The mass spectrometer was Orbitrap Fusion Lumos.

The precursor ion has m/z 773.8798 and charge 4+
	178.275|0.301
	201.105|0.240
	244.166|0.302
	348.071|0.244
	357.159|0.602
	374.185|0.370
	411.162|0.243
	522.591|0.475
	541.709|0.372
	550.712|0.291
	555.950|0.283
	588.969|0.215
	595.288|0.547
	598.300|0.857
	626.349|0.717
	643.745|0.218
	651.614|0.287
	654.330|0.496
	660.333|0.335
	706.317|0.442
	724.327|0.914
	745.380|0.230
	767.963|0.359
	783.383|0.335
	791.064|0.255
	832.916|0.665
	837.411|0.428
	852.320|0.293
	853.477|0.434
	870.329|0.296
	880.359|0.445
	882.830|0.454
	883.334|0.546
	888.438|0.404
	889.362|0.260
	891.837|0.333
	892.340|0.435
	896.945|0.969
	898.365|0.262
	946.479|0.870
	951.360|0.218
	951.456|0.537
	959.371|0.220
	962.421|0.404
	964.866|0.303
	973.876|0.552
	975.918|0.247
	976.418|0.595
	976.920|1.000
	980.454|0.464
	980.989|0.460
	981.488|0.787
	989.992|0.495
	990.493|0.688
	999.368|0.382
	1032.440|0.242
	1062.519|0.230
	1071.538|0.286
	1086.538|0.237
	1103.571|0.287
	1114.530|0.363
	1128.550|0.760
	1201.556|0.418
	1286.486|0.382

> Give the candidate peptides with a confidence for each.
KGATKEDENIDLHNVQVSYNIEALS[Phospho]PK
Probability correct: 99%
Close rivals: -

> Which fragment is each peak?
896.945,b16++
724.327,y6
946.479,b17++
598.300,b16+++
981.488,b18-NH3++
1128.550,b20++
626.349,y6-H3PO4
990.493,b18++ isotope
832.916,b15++
595.288,y5
951.456,y8
989.992,b18++
522.591,b14+++
980.989,b18-H2O++
706.317,y6-H2O
853.477,y8-H3PO4
837.411,y7
888.438,b16-NH3++
1114.530,y9
783.383,b14++
660.333,b18+++
244.166,y2
1103.571,y10-H3PO4
1071.538,b19++
411.162,y3
1086.538,b10
1062.519,b19-H2O++